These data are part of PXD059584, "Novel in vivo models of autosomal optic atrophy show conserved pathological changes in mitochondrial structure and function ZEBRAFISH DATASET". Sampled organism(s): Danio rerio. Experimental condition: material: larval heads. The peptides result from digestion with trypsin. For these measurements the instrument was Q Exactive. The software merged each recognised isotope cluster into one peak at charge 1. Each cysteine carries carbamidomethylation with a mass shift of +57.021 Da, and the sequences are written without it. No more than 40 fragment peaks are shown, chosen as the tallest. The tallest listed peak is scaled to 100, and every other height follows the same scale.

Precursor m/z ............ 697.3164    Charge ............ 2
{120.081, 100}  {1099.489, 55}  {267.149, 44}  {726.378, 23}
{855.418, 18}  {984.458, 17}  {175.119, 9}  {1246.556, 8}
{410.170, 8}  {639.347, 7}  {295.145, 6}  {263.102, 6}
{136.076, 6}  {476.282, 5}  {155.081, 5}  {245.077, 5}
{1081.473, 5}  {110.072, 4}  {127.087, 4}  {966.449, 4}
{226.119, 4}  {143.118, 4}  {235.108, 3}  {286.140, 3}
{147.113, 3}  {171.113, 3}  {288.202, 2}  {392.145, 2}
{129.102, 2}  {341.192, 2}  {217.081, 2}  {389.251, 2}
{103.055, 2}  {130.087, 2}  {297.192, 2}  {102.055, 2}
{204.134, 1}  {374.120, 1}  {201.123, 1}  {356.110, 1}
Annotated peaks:
175.119 → y1 +R
288.202 → y2 +L
389.251 → y3 +T
476.282 → y4 +S
639.347 → y5 +Y
726.378 → y6 +S
855.418 → y7 +E
984.458 → y8 +E
1099.489 → y9 +D
1246.556 → y10 +F
295.145 → b2 +FF
410.170 → b3 +D
966.449 → y8-H2O
1081.473 → y9-H2O
267.149 → a2
217.081 → int. ES
235.108 → int. FD-CO
245.077 → int. DE
263.102 → int. FD
356.110 → int. DEE-H2O
374.120 → int. DEE
392.145 → int. FDE
102.055 → immonium E
120.081 → immonium F
136.076 → immonium Y
Ranking:
1. FFDEESYSTLR (confidence 99%)
Modified residues: none
Chemical formula: C63H88N14O22
Theoretical neutral mass: 1392.6198 Da
Precursor error: -1.1 ppm
Explained intensity: 89%
Cleavages seen: 10 of 10
Organism: Danio rerio
Residues the ladder does not order: none